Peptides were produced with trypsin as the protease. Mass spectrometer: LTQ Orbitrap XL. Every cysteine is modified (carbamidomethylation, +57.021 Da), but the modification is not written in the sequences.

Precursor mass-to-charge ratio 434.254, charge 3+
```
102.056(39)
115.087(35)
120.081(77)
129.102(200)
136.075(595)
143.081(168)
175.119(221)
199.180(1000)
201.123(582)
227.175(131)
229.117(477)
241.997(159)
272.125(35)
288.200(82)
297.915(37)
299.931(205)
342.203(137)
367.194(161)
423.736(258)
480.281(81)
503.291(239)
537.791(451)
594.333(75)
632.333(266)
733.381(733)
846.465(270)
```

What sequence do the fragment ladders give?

The 3+ precursor at m/z 434.254 corresponds to a neutral mass of 1299.740 Da.

Take water plus a proton (19.018) as the start and read the y series from the C-terminus:
y1 175.119: +156.101 = R
y? 503.291: +328.172 = residues left unassigned
y? 632.333: +129.042 = E
y? 733.381: +101.048 = T
y? 846.465: +113.084 = L/I
Whole peptide (MH+) minus the last y ion: 454.28 = residues left unassigned

Series: b; read from: N-terminus; start: a proton (1.007):
b2 227.175: +226.168 = maybe L/I + L/I
b3 342.203: +115.028 = D

b 342.203 plus y 846.465 differs from the neutral mass plus two protons by 113.09 = L/I

So far the sequence reads {226.168}DLLTE{328.172}R, with masses in place of the unread parts. Each L may be isoleucine.

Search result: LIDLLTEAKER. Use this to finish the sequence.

226.168: LI, 226.168 by calculation
328.172: AKE, 328.175 by calculation
Calculated mass 1299.740 Da; observed 1299.740 Da.

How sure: confident, 99%
Peak identities:
175.12  y1 +R
503.29  y4 +AKE
632.33  y5 +E
733.38  y6 +T
367.19  y6^2+
846.47  y7 +L
423.74  y7^2+
480.28  y8^2+ +L
537.79  y9^2+ +D
594.33  y10^2+ +I
227.18  b2 +LI
342.20  b3 +D
199.18  a2
201.12  int ID-28
229.12  int ID
102.06  imm. E